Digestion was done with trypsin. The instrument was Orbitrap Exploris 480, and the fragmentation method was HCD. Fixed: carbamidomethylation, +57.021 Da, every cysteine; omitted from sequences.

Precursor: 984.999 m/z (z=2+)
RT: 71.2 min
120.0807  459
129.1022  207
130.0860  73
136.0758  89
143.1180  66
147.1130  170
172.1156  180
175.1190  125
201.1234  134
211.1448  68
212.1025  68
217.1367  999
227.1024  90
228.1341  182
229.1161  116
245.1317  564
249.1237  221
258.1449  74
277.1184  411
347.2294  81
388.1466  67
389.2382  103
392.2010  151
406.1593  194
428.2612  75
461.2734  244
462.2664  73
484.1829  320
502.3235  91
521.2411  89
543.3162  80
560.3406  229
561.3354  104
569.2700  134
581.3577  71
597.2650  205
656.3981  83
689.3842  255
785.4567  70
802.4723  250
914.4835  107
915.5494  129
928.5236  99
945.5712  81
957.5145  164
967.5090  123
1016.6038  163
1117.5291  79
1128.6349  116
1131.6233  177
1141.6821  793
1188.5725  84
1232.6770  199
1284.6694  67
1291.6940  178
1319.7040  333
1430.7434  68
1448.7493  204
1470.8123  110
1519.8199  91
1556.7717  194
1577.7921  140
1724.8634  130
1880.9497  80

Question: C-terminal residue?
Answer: It is lysine (K).

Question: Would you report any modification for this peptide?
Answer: No modifications to list.

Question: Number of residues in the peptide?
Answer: Its length is 17 residues.

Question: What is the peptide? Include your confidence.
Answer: MIFEESTDTLLEVNSLK, probability 0.99

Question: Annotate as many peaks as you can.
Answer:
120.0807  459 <imm F>
129.1022  207 <y1-H2O>
130.0860  73 <y1-NH3>
136.0758  89 <?>
143.1180  66 <?>
147.1130  170 <y1>
172.1156  180 <?>
175.1190  125 <?>
201.1234  134 <internal-SL>
211.1448  68 <?>
212.1025  68 <?>
217.1367  999 <a2>
227.1024  90 <?>
228.1341  182 <?>
229.1161  116 <?>
245.1317  564 <b2>
249.1237  221 <internal-FE-CO>
258.1449  74 <?>
277.1184  411 <internal-FE>
347.2294  81 <y3>
388.1466  67 <?>
389.2382  103 <?>
392.2010  151 <b3>
406.1593  194 <internal-FEE>
428.2612  75 <?>
461.2734  244 <y4>
462.2664  73 <?>
484.1829  320 <?>
502.3235  91 <?>
521.2411  89 <b4>
543.3162  80 <y5-NH3>
560.3406  229 <y5>
561.3354  104 <?>
569.2700  134 <?>
581.3577  71 <?>
597.2650  205 <?>
656.3981  83 <?>
689.3842  255 <y6>
785.4567  70 <?>
802.4723  250 <y7>
914.4835  107 <?>
915.5494  129 <y8>
928.5236  99 <?>
945.5712  81 <?>
957.5145  164 <?>
967.5090  123 <?>
1016.6038  163 <y9>
1117.5291  79 <?>
1128.6349  116 <?>
1131.6233  177 <y10>
1141.6821  793 <?>
1188.5725  84 <?>
1232.6770  199 <y11>
1284.6694  67 <?>
1291.6940  178 <?>
1319.7040  333 <y12>
1430.7434  68 <y13-H2O>
1448.7493  204 <y13>
1470.8123  110 <?>
1519.8199  91 <?>
1556.7717  194 <?>
1577.7921  140 <y14>
1724.8634  130 <y15>
1880.9497  80 <?>

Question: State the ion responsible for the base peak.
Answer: That peak, m/z 217.1367, is a2: the first 2 residues (MI), charge 1+, minus CO.